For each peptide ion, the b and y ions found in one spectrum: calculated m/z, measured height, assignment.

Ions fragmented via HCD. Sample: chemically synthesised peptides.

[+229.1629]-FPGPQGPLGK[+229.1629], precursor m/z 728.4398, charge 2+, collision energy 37
(377.24 100) [b1]
(1079.64 89) [y9]
(700.46 65) [y5]
(540.32 63) [y9++]
(643.43 43) [y4]
(433.30 34) [y2]
(925.57 26) [y7]
(463.29 19) [y7++]
(982.59 17) [y8]
(531.31 14) [b3]
(376.28 13) [y1]
(491.80 8) [y8++]
(756.42 8) [b5]
(813.45 8) [b6]
(828.51 8) [y6]
(474.29 7) [b2]
(546.38 3) [y3]
(1023.58 3) [b8]
(414.76 2) [y6++]

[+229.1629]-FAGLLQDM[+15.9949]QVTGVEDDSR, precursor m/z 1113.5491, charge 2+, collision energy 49
(262.15 100) [y2]
(505.30 69) [b3]
(377.24 48) [b1]
(618.38 38) [b4]
(448.28 35) [b2]
(175.12 31) [y1]
(377.18 20) [y3]
(731.47 13) [b5]
(777.34 12) [y7]
(974.55 8) [b7]
(492.20 6) [y4]
(859.52 5) [b6]
(621.25 2) [y5]
(878.39 2) [y8]
(977.45 2) [y9]
(720.32 1) [y6]
(1105.51 1) [y10]

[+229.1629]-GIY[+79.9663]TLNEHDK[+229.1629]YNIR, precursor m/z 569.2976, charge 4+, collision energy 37
(587.83 100) [y7++]
(709.37 98) [y9++]
(519.30 91) [y6++]
(744.35 84) [b4]
(400.28 75) [b2]
(652.35 65) [y8++]
(461.79 61) [y5++]
(643.31 59) [b3]
(175.12 41) [y1]
(392.22 32) [y7+++]
(857.44 25) [b5]
(765.91 21) [y10++]
(473.25 18) [y9+++]
(663.33 15) [y13+++]
(663.00 13) [b12+++]
(971.48 11) [b6]
(1100.52 11) [b7]
(287.19 9) [b1]
(288.20 9) [y2]
(402.25 9) [y3]
(816.44 8) [y11++]
(700.69 7) [b13+++]
(435.24 6) [y8+++]
(624.98 6) [b11+++]
(510.95 5) [y10+++]

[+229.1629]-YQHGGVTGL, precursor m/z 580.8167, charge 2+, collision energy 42
(386.70 100) [b5++]
(358.19 86) [b4++]
(521.29 71) [b2]
(393.23 21) [b1]
(772.39 16) [b5]
(658.35 12) [b3]
(189.12 10) [y2]
(715.37 7) [b4]
(132.10 6) [y1]
(290.17 4) [y3]
(436.23 4) [b6++]
(320.67 3) [y7++]
(515.27 2) [b8++]
(871.46 2) [b6]

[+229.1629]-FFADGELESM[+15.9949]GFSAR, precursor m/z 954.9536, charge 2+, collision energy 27
(710.37 100) [b4]
(377.24 50) [b1]
(175.12 25) [y1]
(524.31 25) [b2]
(1199.54 25) [y11]
(595.34 12) [b3]
(771.35 12) [y7]
(896.44 12) [b6]
(1138.56 12) [b8]

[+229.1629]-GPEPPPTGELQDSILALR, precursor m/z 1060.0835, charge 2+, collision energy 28
(513.29 100) [b3]
(1606.88 36) [y15]
(672.44 30) [y6]
(803.94 23) [y15++]
(804.45 14) [b6]
(1447.73 11) [b12]
(175.12 10) [y1]
(287.19 10) [b1]
(610.34 9) [b4]
(1509.83 6) [y14]
(1028.61 5) [y9]
(755.42 4) [y14++]
(916.99 4) [y17++]
(1091.56 4) [b9]
(359.24 3) [y3]
(707.39 3) [b5]
(1412.77 3) [y13]
(288.20 2) [y2]
(384.24 2) [b2]
(472.32 2) [y4]
(787.47 2) [y7]
(905.49 2) [b7]
(1204.64 2) [b10]
(1214.67 2) [y11]
(1832.98 2) [y17]
(706.89 1) [y13++]
(1945.05 1) [b17]

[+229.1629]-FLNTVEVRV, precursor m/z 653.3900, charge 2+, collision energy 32
(604.37 100) [b3]
(373.26 40) [y3]
(933.52 30) [b6]
(594.85 16) [b8++]
(377.24 12) [b1]
(929.54 9) [y8]
(274.19 8) [y2]
(705.41 8) [b4]
(804.48 8) [b5]
(490.32 6) [b2]
(816.46 5) [y7]
(1032.59 3) [b7]
(502.30 2) [y4]
(702.41 2) [y6]
(601.37 1) [y5]

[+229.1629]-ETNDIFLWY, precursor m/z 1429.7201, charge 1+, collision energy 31
(689.33 100) [b4]
(949.48 83) [b6]
(1062.57 55) [b7]
(802.41 50) [b5]
(359.21 8) [b1]
(1248.65 8) [b8]
(574.30 6) [b3]
(460.26 4) [b2]

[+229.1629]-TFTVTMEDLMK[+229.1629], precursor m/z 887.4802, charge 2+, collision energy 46
(376.28 100) [y1]
(331.22 99) [b1]
(579.33 86) [b3]
(478.29 66) [b2]
(507.32 31) [y2]
(620.40 23) [y3]
(678.40 22) [b4]
(779.45 19) [b5]
(735.43 17) [y4]
(1154.56 13) [b8]
(864.47 7) [y5]

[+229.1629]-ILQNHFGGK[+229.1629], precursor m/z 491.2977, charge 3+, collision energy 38
(490.32 100) [y3]
(698.44 63) [b4]
(637.39 52) [y4]
(584.40 38) [b3]
(456.34 22) [b2]
(343.25 19) [b1]
(433.30 13) [y2]
(418.25 12) [b5++]
(376.28 7) [y1]
(387.73 7) [y5++]
(774.45 3) [y5]
(835.50 3) [b5]
(491.79 1) [b6++]
(520.30 1) [b7++]
(565.32 1) [y8++]

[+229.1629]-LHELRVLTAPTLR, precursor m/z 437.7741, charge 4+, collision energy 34
(486.30 100) [y4]
(389.25 72) [y3]
(243.66 48) [y4++]
(439.77 46) [b5++]
(596.37 46) [b8++]
(545.85 41) [b7++]
(175.12 36) [y1]
(343.25 29) [b1]
(489.31 26) [b6++]
(288.20 20) [y2]
(293.52 19) [b5+++]
(631.89 18) [b9++]
(480.31 16) [b2]
(609.36 16) [b3]
(240.66 13) [b2++]
(469.28 13) [y12+++]
(557.34 12) [y5]
(570.37 10) [y10++]
(634.89 10) [y11++]
(364.24 9) [b7+++]
(326.54 8) [b6+++]
(305.18 7) [b3++]
(658.39 5) [y6]
(722.44 4) [b4]
(397.92 3) [b8+++]
(361.72 2) [b4++]
(771.47 2) [y7]
(870.54 2) [y8]
(386.24 1) [y7++]
(513.82 1) [y9++]

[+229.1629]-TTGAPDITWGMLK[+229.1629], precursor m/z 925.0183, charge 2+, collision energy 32
(560.32 100) [b4]
(772.40 69) [b6]
(376.28 61) [y1]
(1289.71 61) [y9]
(677.42 46) [y4]
(1077.63 35) [y7]
(863.50 34) [y5]
(489.29 33) [b3]
(331.22 32) [b1]
(964.55 32) [y6]
(489.36 29) [y2]
(885.49 24) [b7]
(986.54 22) [b8]
(432.27 20) [b2]
(1360.68 17) [b11]
(620.40 15) [y3]
(1518.82 13) [y12]
(1417.77 12) [y11]
(1473.76 10) [b12]
(1229.64 9) [b10]
(1172.61 8) [b9]
(645.36 4) [y9++]
(1192.66 4) [y8]
(657.38 2) [b5]

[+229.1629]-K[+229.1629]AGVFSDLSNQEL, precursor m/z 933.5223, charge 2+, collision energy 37
(582.34 100) [b7++]
(638.89 17) [b8++]
(1163.68 17) [b7]
(739.42 15) [b10++]
(682.40 13) [b9++]
(587.43 12) [b1]
(814.56 7) [b4]
(524.83 6) [b6++]
(715.49 5) [b3]
(803.45 5) [b11++]
(132.10 4) [y1]
(658.47 4) [b2]
(961.62 4) [b5]
(1276.77 3) [b8]
(1048.66 2) [b6]
(1363.80 2) [b9]
(1477.84 2) [b10]
(867.97 1) [b12++]

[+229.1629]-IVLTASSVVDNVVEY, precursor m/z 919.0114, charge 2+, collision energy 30
(1000.62 100) [b8]
(901.56 96) [b7]
(814.52 92) [b6]
(727.49 88) [b5]
(1099.69 68) [b9]
(656.45 64) [b4]
(555.41 56) [b3]
(1214.72 56) [b10]
(343.25 32) [b1]
(410.19 32) [y3]
(182.08 28) [y1]
(1328.76 28) [b11]
(311.12 24) [y2]
(442.32 20) [b2]
(1427.83 20) [b12]